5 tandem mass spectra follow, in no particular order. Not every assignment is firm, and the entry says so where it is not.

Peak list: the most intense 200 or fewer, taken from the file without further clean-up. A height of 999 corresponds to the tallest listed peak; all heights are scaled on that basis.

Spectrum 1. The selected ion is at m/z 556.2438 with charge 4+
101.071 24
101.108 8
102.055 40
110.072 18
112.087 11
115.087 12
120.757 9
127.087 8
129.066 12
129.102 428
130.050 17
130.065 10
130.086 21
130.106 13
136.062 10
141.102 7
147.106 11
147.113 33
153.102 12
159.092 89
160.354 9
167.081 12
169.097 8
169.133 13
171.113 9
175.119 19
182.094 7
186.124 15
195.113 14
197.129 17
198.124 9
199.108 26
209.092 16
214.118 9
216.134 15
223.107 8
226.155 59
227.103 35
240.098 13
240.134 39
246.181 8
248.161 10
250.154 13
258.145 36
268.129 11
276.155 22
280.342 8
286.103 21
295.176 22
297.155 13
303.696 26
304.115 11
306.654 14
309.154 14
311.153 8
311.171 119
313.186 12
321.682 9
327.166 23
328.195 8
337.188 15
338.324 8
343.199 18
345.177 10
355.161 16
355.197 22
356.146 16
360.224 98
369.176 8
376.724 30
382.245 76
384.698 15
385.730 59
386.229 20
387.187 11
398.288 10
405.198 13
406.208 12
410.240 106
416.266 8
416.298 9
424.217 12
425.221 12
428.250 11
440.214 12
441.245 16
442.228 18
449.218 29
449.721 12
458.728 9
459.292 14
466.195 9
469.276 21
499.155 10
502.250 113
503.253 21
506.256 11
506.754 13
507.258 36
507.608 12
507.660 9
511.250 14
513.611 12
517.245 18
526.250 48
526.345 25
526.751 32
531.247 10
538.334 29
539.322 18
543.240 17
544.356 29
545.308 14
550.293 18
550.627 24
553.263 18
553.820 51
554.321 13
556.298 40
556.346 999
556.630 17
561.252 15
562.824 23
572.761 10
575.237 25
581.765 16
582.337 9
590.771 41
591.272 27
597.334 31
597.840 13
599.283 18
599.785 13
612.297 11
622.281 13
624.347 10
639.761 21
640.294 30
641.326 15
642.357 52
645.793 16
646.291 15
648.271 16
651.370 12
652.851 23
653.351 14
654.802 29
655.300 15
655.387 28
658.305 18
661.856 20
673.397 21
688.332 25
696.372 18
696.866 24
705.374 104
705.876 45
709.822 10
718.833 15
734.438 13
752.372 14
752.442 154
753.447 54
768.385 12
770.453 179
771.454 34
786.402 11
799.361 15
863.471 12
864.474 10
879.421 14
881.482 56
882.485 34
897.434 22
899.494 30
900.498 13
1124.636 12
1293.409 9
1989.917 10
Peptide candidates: none found
Neutral mass: 2220.946 Da

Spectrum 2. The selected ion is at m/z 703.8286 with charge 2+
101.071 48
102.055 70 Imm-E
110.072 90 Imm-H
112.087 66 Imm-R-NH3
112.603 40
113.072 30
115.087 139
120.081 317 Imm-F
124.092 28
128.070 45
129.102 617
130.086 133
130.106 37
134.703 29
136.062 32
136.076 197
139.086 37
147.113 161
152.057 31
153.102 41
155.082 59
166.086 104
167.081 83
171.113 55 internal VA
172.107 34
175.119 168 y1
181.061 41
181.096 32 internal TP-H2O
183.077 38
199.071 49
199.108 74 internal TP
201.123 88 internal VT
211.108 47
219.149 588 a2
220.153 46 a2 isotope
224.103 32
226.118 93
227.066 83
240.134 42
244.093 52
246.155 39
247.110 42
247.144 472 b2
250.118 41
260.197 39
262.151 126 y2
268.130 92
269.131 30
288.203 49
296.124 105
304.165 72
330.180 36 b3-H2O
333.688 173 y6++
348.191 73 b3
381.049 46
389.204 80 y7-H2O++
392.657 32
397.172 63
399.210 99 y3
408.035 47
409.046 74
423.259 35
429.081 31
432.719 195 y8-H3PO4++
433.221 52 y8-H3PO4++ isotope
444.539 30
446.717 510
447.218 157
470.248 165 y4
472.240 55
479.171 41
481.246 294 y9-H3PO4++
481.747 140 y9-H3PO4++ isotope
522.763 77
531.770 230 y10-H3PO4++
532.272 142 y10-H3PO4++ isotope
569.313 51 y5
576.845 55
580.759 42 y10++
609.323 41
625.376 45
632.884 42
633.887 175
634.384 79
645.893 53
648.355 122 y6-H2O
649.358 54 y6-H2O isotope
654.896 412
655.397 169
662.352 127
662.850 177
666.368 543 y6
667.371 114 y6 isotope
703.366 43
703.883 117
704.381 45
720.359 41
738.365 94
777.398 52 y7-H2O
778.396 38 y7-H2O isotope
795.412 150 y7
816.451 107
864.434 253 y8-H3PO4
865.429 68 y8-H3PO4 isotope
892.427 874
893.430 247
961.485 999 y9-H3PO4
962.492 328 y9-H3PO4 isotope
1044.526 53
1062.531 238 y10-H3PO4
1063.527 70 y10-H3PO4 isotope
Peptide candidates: {"FVTPS[+79.9663]EPVAHSR": "99%"}
PTMs: phosphorylation on S5 | Molecular formula: C59H92N17O21P | Neutral mass: 1405.643 Da | Order not shown by the fragments: F1-V2, P4-S5

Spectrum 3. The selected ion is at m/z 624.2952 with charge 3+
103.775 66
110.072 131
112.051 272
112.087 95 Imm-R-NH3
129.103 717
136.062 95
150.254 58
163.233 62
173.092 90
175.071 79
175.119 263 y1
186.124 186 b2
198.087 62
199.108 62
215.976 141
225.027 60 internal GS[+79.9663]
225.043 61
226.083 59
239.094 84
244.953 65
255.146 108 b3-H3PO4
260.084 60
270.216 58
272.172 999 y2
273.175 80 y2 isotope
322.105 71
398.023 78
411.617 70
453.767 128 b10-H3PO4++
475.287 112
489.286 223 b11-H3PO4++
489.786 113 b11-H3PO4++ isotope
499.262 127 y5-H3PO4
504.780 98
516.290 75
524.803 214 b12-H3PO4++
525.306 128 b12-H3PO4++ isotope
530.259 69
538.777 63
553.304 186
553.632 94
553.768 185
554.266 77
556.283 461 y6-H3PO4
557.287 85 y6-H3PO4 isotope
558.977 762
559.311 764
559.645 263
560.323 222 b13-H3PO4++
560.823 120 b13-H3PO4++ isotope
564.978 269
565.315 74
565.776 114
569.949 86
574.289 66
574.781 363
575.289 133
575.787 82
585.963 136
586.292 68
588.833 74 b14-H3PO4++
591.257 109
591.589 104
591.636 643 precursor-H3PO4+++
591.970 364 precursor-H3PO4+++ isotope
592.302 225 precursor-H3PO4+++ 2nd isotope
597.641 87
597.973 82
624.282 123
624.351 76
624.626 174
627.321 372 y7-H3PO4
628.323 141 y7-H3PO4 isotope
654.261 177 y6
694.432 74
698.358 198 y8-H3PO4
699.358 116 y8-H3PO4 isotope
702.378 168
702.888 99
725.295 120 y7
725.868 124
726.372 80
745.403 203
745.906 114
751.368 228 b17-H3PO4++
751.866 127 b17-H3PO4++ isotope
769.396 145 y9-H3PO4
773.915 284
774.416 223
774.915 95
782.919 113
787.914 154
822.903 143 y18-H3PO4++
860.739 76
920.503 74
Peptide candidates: {"KGS[+79.9663]GKRPAAAAAAGSAS[+79.9663]PR": "95%"}
PTMs: phosphorylation on S3 and phosphorylation on S17 | Molecular formula: C70H125N27O29P2 | Neutral mass: 1869.864 Da | Order not shown by the fragments: K1-G2, S3-A12, G14-S17

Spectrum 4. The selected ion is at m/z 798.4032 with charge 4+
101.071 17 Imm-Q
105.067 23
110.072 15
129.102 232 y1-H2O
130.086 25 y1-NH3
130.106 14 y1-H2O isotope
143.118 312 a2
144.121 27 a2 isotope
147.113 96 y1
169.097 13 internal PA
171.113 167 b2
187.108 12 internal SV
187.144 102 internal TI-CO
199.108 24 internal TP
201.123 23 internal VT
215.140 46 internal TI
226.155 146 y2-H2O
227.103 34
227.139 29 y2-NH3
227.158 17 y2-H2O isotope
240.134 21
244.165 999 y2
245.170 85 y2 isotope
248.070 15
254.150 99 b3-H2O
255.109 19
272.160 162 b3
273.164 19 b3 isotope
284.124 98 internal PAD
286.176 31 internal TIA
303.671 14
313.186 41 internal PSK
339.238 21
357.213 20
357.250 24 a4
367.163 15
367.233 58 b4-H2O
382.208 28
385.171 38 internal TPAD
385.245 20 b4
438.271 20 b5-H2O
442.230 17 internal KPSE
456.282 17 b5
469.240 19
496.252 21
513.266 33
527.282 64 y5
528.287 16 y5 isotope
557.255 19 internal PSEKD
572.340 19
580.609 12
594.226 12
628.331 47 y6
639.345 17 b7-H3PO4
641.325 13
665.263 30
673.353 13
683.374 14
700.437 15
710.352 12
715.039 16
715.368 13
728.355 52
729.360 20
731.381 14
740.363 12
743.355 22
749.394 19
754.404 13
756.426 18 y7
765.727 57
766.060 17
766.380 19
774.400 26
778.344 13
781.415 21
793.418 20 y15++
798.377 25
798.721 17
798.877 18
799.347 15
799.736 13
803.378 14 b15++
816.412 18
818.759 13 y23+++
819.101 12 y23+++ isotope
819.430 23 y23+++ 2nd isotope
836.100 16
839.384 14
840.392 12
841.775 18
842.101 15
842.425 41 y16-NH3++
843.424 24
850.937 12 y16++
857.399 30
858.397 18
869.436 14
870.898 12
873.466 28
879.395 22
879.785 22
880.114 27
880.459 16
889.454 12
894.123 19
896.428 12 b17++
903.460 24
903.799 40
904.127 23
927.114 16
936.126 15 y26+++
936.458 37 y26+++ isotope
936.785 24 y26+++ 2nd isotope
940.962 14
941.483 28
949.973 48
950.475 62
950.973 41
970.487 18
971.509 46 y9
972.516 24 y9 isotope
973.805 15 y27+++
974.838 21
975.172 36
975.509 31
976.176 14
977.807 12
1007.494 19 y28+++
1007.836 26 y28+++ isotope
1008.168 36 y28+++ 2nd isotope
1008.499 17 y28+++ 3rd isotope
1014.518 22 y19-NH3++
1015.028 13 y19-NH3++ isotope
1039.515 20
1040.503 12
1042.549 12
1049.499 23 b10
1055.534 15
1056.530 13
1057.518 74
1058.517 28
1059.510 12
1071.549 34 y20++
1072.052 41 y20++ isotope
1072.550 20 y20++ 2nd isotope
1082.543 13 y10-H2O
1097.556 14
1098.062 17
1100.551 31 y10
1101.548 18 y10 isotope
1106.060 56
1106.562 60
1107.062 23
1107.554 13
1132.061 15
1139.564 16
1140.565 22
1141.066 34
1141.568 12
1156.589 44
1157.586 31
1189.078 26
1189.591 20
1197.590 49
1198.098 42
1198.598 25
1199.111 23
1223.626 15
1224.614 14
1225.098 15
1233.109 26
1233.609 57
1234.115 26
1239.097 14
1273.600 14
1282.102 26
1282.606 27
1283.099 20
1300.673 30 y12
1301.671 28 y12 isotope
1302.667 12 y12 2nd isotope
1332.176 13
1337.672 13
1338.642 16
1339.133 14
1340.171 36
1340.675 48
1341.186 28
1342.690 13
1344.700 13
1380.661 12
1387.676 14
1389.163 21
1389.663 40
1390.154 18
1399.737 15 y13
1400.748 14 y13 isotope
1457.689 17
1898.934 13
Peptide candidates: {"AVTIANS[+79.9663]PSKPSEKDSVVSLESQKTPADPK": "85%", "AVTIANSPS[+79.9663]KPSEKDSVVSLESQKTPADPK": "10%"}
The doubt is over which residue is modified.
PTMs: phosphorylation on S7 | Molecular formula: C133H225N36O52P | Neutral mass: 3189.584 Da | Order not shown by the fragments: A1-V2, N6-S7, P8-K10, P11-K14, S16-V17, S19-L20, S22-Q23, P26-D28

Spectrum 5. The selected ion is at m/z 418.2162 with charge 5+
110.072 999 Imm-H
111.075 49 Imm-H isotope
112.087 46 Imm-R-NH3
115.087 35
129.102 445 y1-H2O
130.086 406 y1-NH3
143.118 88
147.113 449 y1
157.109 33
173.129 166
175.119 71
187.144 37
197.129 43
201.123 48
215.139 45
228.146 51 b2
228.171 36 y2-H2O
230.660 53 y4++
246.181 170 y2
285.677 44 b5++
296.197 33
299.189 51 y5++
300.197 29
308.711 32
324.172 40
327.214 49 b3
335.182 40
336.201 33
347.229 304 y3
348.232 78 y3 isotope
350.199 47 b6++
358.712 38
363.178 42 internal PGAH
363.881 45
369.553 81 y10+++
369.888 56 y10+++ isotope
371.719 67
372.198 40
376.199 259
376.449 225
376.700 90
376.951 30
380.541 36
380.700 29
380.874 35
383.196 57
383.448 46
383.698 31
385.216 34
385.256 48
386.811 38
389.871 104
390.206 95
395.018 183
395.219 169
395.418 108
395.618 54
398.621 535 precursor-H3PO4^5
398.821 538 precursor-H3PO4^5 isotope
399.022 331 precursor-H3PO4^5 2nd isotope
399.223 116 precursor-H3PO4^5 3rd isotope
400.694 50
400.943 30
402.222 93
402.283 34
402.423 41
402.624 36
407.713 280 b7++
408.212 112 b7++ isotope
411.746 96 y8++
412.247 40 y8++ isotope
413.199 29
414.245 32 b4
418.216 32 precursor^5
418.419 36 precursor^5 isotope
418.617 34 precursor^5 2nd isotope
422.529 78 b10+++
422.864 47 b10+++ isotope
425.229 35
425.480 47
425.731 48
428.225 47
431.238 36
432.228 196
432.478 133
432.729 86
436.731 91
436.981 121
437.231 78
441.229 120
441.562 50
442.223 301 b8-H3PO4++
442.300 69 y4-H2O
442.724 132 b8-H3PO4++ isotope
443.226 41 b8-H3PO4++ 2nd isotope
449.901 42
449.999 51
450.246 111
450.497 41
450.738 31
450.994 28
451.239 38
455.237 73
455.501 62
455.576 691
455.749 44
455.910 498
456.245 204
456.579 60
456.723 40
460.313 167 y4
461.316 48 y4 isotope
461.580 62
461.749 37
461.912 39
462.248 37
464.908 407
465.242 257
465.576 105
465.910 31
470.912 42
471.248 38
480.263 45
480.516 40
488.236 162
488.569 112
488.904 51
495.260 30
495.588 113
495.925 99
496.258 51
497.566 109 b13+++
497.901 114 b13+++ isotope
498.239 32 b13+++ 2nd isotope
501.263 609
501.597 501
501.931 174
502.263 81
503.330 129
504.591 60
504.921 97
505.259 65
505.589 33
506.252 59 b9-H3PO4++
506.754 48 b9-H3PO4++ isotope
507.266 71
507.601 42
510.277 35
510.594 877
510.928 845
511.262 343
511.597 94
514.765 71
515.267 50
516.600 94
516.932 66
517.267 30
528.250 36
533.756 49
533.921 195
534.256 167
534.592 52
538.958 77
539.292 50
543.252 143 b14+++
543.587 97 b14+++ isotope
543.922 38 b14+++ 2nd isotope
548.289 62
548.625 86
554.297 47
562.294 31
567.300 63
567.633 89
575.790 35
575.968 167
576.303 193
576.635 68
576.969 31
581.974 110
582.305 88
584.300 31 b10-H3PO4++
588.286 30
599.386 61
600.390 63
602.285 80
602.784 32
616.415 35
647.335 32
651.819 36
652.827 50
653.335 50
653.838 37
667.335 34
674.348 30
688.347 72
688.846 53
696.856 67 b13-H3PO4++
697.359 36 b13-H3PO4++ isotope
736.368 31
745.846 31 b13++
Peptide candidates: {"RAVSREDS[+79.9663]QRPGAHLTVK": "98%"}
PTMs: phosphorylation on S8 | Molecular formula: C83H144N31O30P | Neutral mass: 2086.045 Da | Order not shown by the fragments: R1-A2, Q9-R10, P11-A13

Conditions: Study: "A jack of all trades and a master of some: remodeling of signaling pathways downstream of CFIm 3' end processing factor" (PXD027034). Sample origin: Homo sapiens. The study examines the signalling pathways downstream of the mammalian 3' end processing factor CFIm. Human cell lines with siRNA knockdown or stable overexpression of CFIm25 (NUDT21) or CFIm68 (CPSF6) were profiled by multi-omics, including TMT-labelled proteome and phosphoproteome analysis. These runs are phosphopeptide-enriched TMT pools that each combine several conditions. Measured on Q Exactive HF.